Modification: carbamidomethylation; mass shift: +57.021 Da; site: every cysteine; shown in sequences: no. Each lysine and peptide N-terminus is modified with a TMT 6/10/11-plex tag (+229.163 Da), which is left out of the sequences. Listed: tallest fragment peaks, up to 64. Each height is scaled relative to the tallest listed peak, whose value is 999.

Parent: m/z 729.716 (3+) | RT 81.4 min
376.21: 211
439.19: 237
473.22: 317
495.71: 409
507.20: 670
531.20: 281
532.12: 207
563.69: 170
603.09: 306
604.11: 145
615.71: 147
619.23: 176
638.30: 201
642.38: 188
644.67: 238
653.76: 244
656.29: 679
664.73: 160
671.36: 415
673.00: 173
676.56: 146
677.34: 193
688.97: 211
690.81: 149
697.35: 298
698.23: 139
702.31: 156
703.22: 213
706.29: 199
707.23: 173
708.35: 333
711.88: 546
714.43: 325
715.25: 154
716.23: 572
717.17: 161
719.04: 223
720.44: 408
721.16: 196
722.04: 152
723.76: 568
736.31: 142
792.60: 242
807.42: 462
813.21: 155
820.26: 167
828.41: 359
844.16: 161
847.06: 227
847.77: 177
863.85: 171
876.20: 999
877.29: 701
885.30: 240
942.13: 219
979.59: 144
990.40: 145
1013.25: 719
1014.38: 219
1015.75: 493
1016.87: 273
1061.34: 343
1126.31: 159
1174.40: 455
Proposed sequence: NPTFMGLALHCIANVGSR, secure
Modified residues: only the fixed ones
Formula: C92[13C]4H156N27[15N]O26S2
Explained intensity: 40%
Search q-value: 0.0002
Protein: AP-2 complex subunit alpha-2 (Ap2a2, P17427)
Species: Mus musculus
Assignments: 532.12 is y5; 603.09 is y6; 716.23 is y7; 876.20 is y8; 1013.25 is y9; 507.20 is y9++; 1126.31 is y10; 563.69 is y10++; 820.26 is b5; 990.40 is b7; 1061.34 is b8; 1174.40 is b9; 656.29 is b10++; 736.31 is b11++; 828.41 is b13++; 885.30 is b14++; 723.76 is precursor-H2O+++; 604.11 is y6 iso1; 717.17 is y7 iso1; 1014.38 is y9 iso1

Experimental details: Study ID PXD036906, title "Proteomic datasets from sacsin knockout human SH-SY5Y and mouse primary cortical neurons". The biological source of the sample is Mus musculus. Proteins were proteolysed with trypsin. How were the ions fragmented? By CID. Fragment m/z values are accurate only to about 0.5.